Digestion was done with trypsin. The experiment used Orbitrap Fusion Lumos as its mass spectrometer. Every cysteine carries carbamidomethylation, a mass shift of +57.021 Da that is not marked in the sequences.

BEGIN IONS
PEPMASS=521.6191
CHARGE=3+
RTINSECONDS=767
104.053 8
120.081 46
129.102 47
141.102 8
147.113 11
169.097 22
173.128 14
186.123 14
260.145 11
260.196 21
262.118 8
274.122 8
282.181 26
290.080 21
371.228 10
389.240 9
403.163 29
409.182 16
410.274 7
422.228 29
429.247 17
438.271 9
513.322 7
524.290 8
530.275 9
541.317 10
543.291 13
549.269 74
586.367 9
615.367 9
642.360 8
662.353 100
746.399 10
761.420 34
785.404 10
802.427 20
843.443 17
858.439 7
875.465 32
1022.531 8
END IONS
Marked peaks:
y1: 147.11
y2: 260.20
y3: 389.24
y4: 549.27
y5: 662.35
y6: 761.42
y7: 875.47
y8: 1022.53
b2: 260.15
b5: 541.32
b7: 802.43
y1-H2O: 129.10
y3-H2O: 371.23
y7-NH3: 858.44
b5-NH3: 524.29
b7-NH3: 785.40
a5: 513.32
int PA-CO: 141.10
int PA: 169.10
int FN: 262.12
int LC: 274.12
int PAL: 282.18
int CE: 290.08
int LCE: 403.16
int KPAL: 410.27
int PALF: 429.25
int PALFN: 543.29
int PALFNV: 642.36
imm(M): 104.05
imm(F): 120.08
Proposed peptide: MKPALFNVLCEIK
Confidence in the match: 0.99
Chemical formula: C71H119N17O18S2; Share of listed intensity explained: 82%; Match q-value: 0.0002; Precursor neutral mass: 1561.835 Da; Residues the ladder does not order: M1-K2, P3-L5